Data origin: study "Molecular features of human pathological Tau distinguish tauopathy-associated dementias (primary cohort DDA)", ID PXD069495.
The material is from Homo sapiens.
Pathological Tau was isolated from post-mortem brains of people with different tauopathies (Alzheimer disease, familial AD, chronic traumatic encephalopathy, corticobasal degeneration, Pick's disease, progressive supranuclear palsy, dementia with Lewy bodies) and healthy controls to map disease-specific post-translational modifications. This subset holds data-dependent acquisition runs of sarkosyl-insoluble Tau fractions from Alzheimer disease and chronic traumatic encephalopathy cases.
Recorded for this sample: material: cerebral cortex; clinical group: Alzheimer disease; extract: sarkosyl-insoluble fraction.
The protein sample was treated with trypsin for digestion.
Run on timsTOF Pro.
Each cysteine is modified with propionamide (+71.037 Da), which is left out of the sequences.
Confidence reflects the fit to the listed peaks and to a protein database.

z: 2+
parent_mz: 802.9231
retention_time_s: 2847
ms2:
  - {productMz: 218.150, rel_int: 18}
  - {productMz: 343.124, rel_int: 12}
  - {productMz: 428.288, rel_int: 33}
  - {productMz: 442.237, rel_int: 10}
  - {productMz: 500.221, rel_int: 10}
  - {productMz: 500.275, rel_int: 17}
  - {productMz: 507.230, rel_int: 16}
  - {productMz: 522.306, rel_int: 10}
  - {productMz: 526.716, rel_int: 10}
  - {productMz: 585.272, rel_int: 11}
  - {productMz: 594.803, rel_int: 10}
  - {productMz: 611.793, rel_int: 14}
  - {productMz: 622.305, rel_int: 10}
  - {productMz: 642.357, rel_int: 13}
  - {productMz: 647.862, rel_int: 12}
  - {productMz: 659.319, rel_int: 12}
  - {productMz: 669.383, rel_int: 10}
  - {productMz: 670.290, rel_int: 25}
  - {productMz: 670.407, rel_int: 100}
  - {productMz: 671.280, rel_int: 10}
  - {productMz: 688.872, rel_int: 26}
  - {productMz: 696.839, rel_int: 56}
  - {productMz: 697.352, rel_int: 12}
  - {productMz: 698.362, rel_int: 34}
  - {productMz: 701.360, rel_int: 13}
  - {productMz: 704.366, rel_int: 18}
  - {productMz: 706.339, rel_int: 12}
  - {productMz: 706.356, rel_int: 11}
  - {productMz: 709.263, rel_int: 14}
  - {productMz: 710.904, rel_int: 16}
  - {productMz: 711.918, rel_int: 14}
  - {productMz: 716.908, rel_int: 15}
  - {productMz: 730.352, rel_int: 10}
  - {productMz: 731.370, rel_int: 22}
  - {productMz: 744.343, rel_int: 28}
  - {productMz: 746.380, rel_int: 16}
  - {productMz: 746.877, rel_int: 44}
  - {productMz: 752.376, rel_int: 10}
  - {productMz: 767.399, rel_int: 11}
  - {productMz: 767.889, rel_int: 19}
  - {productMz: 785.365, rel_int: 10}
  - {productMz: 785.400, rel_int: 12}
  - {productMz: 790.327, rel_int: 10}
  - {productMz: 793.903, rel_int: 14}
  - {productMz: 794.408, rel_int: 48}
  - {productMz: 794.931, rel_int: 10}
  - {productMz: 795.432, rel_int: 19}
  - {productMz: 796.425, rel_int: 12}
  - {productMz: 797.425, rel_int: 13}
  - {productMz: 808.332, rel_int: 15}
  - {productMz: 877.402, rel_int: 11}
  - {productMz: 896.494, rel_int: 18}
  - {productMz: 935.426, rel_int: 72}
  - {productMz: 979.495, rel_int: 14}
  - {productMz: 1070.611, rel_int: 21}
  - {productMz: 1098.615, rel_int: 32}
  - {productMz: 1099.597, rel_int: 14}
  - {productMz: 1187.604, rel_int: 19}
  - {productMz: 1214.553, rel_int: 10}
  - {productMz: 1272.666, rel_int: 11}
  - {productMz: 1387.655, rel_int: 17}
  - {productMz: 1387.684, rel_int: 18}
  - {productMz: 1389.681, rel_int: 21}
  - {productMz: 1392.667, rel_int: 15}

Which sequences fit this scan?
IVGLMRPPAYCDAK
Confidence: 0.99

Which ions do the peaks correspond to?
670.407: b6
935.426: y8
696.839: y12++
794.408: prec-NH3++
1098.615: b10
670.290: y5
218.150: y2
1387.684: b12
746.380: y13++
507.230: y4
1392.667: y12
611.793: y10++
793.903: prec-H2O++
659.319: y11-H2O++
1272.666: b11